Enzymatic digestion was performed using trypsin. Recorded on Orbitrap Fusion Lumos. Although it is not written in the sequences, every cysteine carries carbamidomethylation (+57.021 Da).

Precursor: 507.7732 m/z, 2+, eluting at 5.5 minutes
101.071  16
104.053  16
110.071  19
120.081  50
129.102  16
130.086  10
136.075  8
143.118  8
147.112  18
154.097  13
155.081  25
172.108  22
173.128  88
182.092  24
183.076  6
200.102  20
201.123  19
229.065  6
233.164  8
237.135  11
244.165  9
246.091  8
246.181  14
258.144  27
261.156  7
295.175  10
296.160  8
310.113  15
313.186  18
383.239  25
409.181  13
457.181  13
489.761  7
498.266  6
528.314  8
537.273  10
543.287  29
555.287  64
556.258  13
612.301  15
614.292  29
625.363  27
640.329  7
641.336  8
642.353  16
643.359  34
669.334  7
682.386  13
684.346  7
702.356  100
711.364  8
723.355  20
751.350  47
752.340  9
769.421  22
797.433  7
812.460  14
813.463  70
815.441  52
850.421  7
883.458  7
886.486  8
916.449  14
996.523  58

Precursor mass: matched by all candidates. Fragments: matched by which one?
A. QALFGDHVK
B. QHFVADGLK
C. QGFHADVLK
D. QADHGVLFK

Candidate A.

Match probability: 0.99
Fragment assignments: 147.112 = y1, 246.181 = y2, 383.239 = y3, 498.266 = y4, 555.287 = y5, 702.356 = y6, 815.441 = y7, 200.102 = b2, 313.186 = b3, 129.102 = y1-H2O, 130.086 = y1-NH3, 537.273 = y5-H2O, 684.346 = y6-H2O, 797.433 = y7-H2O, 182.092 = b2-H2O, 183.076 = b2-NH3, 295.175 = b3-H2O, 296.160 = b3-NH3, 614.292 = b6-H2O, 751.350 = b7-H2O, 752.340 = b7-NH3, 850.421 = b8-H2O, 101.071 = a1, 172.108 = a2, 237.135 = int. HV, 310.113 = int. GDH, 409.181 = int. GDHV, 457.181 = int. FGDH, 110.071 = immonium H, 120.081 = immonium F